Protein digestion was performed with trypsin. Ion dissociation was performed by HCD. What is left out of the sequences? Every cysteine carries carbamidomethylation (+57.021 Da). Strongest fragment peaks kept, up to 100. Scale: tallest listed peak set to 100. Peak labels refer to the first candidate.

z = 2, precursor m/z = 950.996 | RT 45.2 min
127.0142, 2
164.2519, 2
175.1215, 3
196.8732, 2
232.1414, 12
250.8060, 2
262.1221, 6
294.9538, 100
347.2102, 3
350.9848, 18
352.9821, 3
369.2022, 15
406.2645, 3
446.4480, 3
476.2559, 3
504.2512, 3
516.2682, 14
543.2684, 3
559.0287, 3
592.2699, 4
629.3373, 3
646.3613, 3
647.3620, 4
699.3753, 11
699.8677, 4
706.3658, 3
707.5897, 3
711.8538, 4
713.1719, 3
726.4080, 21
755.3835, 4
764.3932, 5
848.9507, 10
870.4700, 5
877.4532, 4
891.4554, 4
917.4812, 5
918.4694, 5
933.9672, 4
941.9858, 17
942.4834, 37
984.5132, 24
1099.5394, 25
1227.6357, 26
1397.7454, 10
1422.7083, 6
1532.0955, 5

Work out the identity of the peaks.
y1 at 175.1215; y2 at 232.1414; y3 at 369.2022; y4 at 516.2682; y6 at 726.4080; y8 at 870.4700; y9 at 984.5132; y10 at 1099.5394; y11 at 1227.6357; y13 at 1397.7454; y13++ at 699.3753; y16++ at 848.9507; y17++ at 877.4532; b3 at 262.1221; b5 at 504.2512; b9 at 917.4812; y14-NH3++ at 755.3835; b6-H2O at 543.2684; a5 at 476.2559; precursor-H2O++ at 941.9858; precursor-NH3++ at 942.4834

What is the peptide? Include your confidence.
FGGLEGLKDNGSPIFHGR
Reliability: very strong

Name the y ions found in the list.
y1, y2, y3, y4, y6, y8, y9, y10, y11, y13, y16 and y17.